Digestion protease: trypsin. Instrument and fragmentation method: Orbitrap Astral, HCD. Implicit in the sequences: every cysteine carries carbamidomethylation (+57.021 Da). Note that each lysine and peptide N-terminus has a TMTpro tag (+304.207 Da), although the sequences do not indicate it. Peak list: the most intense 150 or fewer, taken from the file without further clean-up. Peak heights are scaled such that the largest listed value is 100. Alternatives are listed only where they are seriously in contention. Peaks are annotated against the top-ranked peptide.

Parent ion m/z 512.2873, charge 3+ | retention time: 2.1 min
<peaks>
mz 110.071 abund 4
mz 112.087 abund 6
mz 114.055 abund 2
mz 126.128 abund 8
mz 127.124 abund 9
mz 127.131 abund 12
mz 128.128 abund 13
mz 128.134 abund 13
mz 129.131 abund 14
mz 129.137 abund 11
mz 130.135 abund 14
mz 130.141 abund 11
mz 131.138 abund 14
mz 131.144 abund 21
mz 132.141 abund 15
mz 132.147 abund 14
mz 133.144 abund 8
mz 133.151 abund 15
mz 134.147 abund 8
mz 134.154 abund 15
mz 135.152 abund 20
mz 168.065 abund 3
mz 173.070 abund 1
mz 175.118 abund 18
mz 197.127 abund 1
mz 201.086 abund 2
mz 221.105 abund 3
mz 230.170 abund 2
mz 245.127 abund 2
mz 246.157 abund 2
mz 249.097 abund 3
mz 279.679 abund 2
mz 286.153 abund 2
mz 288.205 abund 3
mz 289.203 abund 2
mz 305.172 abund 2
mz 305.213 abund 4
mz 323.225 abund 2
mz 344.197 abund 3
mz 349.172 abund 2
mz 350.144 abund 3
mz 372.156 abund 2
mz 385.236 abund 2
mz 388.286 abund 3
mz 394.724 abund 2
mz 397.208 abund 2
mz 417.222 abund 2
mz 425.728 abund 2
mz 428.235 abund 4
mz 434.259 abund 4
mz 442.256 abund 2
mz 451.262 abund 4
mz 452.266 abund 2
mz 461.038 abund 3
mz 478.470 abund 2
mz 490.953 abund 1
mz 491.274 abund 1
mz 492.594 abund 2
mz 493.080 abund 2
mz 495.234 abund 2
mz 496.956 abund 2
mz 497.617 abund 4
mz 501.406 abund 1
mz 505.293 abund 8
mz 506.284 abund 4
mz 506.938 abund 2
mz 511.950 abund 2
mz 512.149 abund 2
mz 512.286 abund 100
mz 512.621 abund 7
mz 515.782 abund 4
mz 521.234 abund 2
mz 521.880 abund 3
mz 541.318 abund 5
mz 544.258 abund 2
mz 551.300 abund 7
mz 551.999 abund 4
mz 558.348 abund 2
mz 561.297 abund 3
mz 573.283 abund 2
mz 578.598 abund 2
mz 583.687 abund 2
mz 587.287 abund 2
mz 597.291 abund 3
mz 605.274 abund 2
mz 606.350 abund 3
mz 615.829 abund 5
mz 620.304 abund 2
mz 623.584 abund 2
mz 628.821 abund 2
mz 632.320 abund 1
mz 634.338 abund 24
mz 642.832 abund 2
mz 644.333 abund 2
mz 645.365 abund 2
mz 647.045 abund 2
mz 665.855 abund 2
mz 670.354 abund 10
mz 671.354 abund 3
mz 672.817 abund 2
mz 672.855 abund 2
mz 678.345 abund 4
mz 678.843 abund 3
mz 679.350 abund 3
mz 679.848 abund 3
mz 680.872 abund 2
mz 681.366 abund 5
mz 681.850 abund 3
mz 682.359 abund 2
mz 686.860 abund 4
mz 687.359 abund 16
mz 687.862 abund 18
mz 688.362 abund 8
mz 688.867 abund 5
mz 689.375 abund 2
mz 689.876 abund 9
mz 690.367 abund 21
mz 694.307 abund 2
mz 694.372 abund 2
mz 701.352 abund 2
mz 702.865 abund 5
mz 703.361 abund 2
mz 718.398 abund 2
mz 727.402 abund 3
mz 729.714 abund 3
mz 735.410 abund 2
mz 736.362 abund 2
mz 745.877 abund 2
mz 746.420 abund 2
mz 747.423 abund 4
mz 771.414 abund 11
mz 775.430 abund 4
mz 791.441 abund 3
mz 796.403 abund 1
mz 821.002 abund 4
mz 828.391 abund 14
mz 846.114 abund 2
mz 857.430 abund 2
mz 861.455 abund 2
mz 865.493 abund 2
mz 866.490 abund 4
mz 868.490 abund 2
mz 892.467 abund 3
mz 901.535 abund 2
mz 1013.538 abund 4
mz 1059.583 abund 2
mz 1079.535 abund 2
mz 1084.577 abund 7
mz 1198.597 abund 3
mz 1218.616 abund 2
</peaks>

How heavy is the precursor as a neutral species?
1533.840 Da, found by subtracting 1.00728 from the m/z and multiplying the difference by 3.

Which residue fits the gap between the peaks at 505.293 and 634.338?
Taking the difference yields 129.045, in agreement with glutamate (E), residue mass 129.043.

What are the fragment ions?
175.118 y1, 558.348 y4, 279.679 y4++, 344.197 y5++, 394.724 y6++, 901.535 y7, 451.262 y7++, 515.782 y8++, 551.300 y9++, 434.259 b1, 505.293 b2, 634.338 b3, 747.423 b4, 680.872 b9++, 428.235 y3-NH3, 541.318 y4-NH3, 670.354 y5-NH3, 771.414 y6-NH3, 442.256 y7-H2O++, 1013.538 y8-NH3, 1084.577 y9-NH3, 606.350 a3, 506.284 precursor-H2O+++, 512.286 precursor+++, 112.087 imm. R-NH3, 305.213 whole tag, 126.128 reporter ion, 127.124 reporter ion, 127.131 reporter ion, 128.128 reporter ion, 128.134 reporter ion, 129.131 reporter ion, 129.137 reporter ion, 130.135 reporter ion, 130.141 reporter ion, 131.138 reporter ion, 131.144 reporter ion, 132.141 reporter ion, 132.147 reporter ion, 133.144 reporter ion, 133.151 reporter ion, 134.147 reporter ion, 134.154 reporter ion, 135.152 reporter ion, 512.621 precursor+++ iso1, 671.354 y5-NH3 iso1

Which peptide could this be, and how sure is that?
EAELTEINRR - 0.99

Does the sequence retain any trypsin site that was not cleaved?
Yes, 1; the enzyme did not cut after R9.

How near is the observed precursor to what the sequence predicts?
Calculated m/z 512.2885 implies an error of -2.3 ppm.

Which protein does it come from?
1-phosphatidylinositol 4,5-bisphosphate phosphodiesterase beta-3 (PLCB3, Q01970), residues 1118 to 1127.

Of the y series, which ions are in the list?
y1, y4, y5, y6, y7, y8 and y9.